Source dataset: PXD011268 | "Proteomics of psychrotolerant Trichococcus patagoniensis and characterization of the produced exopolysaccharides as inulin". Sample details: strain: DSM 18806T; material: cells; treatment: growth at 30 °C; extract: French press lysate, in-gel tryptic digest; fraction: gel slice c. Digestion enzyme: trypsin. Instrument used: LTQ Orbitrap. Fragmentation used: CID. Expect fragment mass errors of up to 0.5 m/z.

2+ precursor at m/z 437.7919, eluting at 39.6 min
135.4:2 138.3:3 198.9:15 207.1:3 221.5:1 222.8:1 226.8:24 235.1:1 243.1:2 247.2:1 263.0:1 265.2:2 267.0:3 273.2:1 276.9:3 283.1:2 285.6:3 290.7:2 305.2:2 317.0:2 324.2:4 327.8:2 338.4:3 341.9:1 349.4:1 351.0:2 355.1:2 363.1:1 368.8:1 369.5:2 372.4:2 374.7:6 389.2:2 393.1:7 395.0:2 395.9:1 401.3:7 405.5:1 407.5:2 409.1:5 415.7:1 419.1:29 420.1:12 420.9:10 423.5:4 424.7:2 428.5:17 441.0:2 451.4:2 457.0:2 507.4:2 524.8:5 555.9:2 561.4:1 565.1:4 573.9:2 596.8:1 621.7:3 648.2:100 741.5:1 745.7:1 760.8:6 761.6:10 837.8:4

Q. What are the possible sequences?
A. ILAAVLFK
Confidence: 85%
Also possible: other (prob. 15%)

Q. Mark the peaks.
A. 198.9 (a2), 226.8 (b2), 389.2 (y3-H2O), 428.5 (precursor-H2O 2+), 648.2 (y6), 761.6 (y7)

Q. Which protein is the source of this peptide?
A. Xaa-Pro aminopeptidase (C8U37_109116, A0A2T5IKK4), residues 40 to 47.